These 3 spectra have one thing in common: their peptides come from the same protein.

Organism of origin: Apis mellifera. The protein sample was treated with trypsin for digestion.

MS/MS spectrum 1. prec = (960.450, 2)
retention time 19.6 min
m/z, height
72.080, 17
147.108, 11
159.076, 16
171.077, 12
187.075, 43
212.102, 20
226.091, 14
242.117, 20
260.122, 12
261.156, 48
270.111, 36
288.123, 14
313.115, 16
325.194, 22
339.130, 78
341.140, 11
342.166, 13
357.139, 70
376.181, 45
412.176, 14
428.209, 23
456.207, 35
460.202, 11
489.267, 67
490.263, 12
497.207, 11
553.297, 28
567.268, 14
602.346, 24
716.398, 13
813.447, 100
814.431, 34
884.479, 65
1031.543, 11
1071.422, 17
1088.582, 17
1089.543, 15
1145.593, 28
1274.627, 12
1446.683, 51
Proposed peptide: DATSVGDEGGFAPNILDNK (confidence 99%)
Explained peaks: 72.080 = Imm-V; 147.108 = y(1); 159.076 = a(2); 187.075 = b(2); 212.102 = internal PN; 260.122 = a(3); 261.156 = y(2); 270.111 = b(3)-18; 288.123 = b(3); 357.139 = b(4)-18; 376.181 = y(3); 456.207 = b(5)-18; 489.267 = y(4); 490.263 = y(4) 13C; 553.297 = internal PNILD; 602.346 = y(5); 716.398 = y(6); 813.447 = y(7); 884.479 = y(8); 1031.543 = y(9); 1088.582 = y(10); 1145.593 = y(11); 1274.627 = y(12); 1446.683 = y(14)

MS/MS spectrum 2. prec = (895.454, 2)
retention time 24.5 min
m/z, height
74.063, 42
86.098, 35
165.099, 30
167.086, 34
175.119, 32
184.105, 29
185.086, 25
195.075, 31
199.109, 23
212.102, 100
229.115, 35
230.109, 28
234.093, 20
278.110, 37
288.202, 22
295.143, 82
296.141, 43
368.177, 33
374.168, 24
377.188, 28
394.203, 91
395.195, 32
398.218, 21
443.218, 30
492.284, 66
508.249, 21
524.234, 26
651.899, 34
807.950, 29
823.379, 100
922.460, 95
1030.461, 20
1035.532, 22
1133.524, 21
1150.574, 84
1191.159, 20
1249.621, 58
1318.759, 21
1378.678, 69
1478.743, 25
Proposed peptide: NPTVEVDLVTDDGLFR (confidence 99%)
Explained peaks: 86.098 = Imm-L/I; 175.119 = y(1); 184.105 = a(2); 195.075 = b(2)-17; 199.109 = internal PT; 212.102 = b(2); 229.115 = internal VE; 295.143 = b(3)-18; 394.203 = b(4)-18; 395.195 = b(4)-17; 443.218 = internal VEVD; 492.284 = y(4); 524.234 = b(5)-17; 823.379 = y(7); 922.460 = y(8); 1035.532 = y(9); 1133.524 = y(10)-17; 1150.574 = y(10); 1249.621 = y(11); 1378.678 = y(12)

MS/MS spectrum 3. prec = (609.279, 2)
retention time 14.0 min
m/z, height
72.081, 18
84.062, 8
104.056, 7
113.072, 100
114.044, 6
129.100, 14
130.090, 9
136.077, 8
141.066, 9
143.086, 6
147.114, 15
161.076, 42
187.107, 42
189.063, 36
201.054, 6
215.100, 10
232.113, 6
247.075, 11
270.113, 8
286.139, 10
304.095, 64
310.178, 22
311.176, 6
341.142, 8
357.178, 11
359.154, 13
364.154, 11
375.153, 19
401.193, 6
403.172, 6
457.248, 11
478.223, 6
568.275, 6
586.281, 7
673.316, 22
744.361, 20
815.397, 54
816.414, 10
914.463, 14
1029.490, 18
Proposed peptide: GMDVAASEFYK (confidence 99%)
Explained peaks: 72.081 = Imm-V; 129.100 = y(1)-18; 130.090 = y(1)-17; 136.077 = Imm-Y; 147.114 = y(1); 161.076 = a(2); 187.107 = internal DV-28; 189.063 = b(2); 215.100 = internal DV; 247.075 = internal MD; 286.139 = internal DVA; 304.095 = b(3); 310.178 = y(2); 311.176 = y(2) 13C; 357.178 = internal DVAA; 359.154 = internal AASE; 364.154 = internal SEF; 403.172 = b(4); 457.248 = y(3); 568.275 = y(4)-18; 586.281 = y(4); 673.316 = y(5); 744.361 = y(6); 815.397 = y(7); 914.463 = y(8); 1029.490 = y(9)

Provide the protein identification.
Enolase (LOC552678, A0A7M7SRI2).

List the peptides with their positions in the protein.
NPTVEVDLVTDDGLFR (18-33), DATSVGDEGGFAPNILDNK (204-222), GMDVAASEFYK (244-254).

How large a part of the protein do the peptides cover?
In residues: 46 of 435, or 11%.